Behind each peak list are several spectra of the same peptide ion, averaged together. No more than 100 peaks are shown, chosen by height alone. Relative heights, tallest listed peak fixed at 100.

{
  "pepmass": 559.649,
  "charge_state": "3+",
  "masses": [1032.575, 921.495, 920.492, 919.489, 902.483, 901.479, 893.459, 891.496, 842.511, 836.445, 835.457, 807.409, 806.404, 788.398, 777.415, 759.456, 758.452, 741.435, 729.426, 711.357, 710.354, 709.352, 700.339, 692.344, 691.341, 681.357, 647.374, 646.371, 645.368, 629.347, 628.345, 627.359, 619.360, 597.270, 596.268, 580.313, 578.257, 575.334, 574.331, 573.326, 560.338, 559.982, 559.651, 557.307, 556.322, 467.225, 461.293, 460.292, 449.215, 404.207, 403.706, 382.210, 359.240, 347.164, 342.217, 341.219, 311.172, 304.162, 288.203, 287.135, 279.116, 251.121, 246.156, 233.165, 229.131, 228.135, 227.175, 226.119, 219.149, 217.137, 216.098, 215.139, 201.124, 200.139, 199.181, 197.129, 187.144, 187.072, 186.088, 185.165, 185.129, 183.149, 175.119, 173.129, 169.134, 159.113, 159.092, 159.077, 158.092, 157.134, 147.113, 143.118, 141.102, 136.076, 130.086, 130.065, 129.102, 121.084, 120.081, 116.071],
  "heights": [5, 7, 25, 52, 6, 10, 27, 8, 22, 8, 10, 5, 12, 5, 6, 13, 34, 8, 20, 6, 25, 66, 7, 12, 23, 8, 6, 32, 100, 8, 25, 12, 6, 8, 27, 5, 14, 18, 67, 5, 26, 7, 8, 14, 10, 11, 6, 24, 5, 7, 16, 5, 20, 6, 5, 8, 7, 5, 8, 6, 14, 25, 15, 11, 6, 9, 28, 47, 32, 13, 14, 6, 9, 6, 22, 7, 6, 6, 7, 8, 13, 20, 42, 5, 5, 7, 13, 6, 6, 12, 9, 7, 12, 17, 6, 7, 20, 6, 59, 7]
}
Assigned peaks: {"175.119": "y1 +R", "246.156": "y2 +A", "359.240": "y3 +I", "460.292": "y4 +T", "574.331": "y5 +N", "645.368": "y6 +A", "758.452": "y7 +I", "467.225": "b4", "596.268": "b5 +E", "709.352": "b6 +L", "806.404": "b7 +P", "403.706": "b7^2", "919.489": "b8 +L", "1032.575": "b9 +I", "158.092": "y1-17", "229.131": "y2-17", "342.217": "y3-17", "556.322": "y5-18", "557.307": "y5-17", "627.359": "y6-18", "628.345": "y6-17", "449.215": "b4-18", "578.257": "b5-18", "691.341": "b6-18", "788.398": "b7-18", "901.479": "b8-18", "681.357": "a6", "891.496": "a8", "559.651": "parent^3", "157.134": "int IA-28", "173.129": "int SL-28", "185.129": "int IA", "186.088": "int AN", "187.144": "int TI-28", "197.129": "int TI-18", "199.181": "int LI-28", "201.124": "int SL", "215.139": "int TI", "216.098": "int NT", "227.175": "int LI", "287.135": "int ANT", "404.207": "b7^2 isotope", "461.293": "y4 isotope", "559.982": "parent^3 isotope", "575.334": "y5 isotope", "597.270": "b5 isotope", "629.347": "y6-17 isotope", "646.371": "y6 isotope", "647.374": "y6 2nd isotope", "692.344": "b6-18 isotope", "710.354": "b6 isotope", "711.357": "b6 2nd isotope", "759.456": "y7 isotope", "807.409": "b7 isotope", "902.483": "b8-18 isotope", "920.492": "b8 isotope", "921.495": "b8 2nd isotope"}
Best match: ESLHELPLIANTIAR - very strong, 99%
Mods: none | Monoisotopic mass: 1675.9257 Da | Matched intensity: 63% | Cleavages seen: 11 of 14

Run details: Source species: Escherichia coli. Fragmentation: HCD.